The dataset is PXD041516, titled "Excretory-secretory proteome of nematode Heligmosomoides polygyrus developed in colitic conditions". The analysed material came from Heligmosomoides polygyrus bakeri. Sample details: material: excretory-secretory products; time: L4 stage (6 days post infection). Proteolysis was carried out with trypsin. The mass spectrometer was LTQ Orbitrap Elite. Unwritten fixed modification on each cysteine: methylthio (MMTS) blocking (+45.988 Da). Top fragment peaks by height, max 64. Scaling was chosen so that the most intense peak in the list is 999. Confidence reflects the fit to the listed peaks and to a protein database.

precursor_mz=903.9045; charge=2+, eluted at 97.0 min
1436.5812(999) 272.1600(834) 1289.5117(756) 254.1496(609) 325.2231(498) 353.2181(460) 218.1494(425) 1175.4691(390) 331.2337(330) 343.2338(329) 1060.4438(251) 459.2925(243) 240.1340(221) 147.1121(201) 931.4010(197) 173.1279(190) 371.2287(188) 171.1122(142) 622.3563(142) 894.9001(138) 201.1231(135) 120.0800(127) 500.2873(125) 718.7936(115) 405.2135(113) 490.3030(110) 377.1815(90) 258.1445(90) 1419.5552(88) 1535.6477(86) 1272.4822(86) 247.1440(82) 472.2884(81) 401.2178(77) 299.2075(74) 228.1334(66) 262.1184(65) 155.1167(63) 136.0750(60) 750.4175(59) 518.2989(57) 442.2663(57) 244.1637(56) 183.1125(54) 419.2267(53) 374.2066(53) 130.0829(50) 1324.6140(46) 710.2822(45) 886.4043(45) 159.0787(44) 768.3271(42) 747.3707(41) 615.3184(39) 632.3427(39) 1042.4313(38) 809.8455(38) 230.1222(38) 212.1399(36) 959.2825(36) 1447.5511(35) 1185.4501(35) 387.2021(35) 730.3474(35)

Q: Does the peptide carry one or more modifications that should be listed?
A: Negative.

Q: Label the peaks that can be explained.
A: 147.11 y(1) +K, 218.15 y(2) +A, 331.23 y(3) +L, 459.29 y(4) +Q, 622.36 y(5) +Y, 750.42 y(6) +Q, 1535.65 y(12), 768.33 y(12)^2, 171.11 b(2) +LG, 272.16 b(3) +T, 1185.45 b(10), 201.12 y(2)-17, 442.27 y(4)-17, 809.85 y(13)-18^2, 254.15 b(3)-18, 244.16 a(3), 894.90 precursor-18^2, 405.21 int YQL, 120.08 imm(F), 136.08 imm(Y)

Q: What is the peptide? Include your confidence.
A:
#1 LGTMFNDECQYQLAK (0.85)
#2 LGTFMNDECQYQLAK (0.05)
The order of two neighbouring residues is in doubt.

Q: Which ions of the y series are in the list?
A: y1, y2, y3, y4, y5, y6 and y12.